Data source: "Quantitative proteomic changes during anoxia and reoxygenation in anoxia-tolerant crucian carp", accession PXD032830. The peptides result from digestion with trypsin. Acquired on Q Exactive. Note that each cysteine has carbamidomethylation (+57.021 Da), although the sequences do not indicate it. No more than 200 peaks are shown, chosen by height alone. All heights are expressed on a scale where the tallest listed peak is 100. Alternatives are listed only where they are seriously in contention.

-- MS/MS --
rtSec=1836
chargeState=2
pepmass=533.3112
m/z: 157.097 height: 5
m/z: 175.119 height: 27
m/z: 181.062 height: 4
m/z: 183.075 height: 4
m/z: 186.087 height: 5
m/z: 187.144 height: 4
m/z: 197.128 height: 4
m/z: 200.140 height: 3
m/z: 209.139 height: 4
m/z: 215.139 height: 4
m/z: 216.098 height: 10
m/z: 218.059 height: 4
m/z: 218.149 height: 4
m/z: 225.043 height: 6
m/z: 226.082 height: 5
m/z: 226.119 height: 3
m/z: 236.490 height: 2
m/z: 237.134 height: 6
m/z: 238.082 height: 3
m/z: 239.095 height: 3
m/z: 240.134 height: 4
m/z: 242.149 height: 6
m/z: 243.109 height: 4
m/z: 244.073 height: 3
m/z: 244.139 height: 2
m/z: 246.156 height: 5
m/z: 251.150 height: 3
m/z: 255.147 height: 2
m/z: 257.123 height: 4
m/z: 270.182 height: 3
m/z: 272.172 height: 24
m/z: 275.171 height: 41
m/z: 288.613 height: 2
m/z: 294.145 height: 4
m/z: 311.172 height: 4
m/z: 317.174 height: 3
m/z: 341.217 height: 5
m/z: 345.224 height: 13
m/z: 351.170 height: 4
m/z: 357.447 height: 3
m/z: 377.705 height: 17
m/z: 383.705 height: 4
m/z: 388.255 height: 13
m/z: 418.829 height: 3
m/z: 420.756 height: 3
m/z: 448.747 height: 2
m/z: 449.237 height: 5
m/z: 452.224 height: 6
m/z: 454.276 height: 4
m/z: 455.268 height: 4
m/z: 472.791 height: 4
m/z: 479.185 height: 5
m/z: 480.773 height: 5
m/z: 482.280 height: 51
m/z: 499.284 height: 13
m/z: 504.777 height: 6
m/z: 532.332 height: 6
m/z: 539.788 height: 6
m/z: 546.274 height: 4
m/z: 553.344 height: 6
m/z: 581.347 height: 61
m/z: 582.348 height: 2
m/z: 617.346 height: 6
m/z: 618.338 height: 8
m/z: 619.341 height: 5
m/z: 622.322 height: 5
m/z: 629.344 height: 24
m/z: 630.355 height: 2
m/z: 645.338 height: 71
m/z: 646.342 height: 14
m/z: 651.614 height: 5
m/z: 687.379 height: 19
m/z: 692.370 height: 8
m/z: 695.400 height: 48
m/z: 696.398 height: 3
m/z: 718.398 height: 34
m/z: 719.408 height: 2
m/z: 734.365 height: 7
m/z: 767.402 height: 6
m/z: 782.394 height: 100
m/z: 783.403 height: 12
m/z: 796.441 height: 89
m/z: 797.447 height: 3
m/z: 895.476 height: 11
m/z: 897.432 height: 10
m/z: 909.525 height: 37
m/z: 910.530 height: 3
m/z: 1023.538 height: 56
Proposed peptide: GVITNVHVAR (almost certain, 99%)
Modified residues: none | Precursor mass error: -1.2 ppm | Cleavages seen: 8 of 9 | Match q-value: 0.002 | Specificity: one end was not made by the enzyme | Order not fixed by the main ion series: G1-V2
Marked peaks: 175.12 [y_1], 246.16 [y_2], 345.22 [y_3], 482.28 [y_4], 581.35 [y_5], 695.40 [y_6], 796.44 [y_7], 909.53 [y_8], 455.27 [y_8++], 157.10 [b_2], 270.18 [b_3], 452.22 [internal TNVH], 582.35 [y_5 isotope], 696.40 [y_6 isotope], 797.45 [y_7 isotope], 910.53 [y_8 isotope]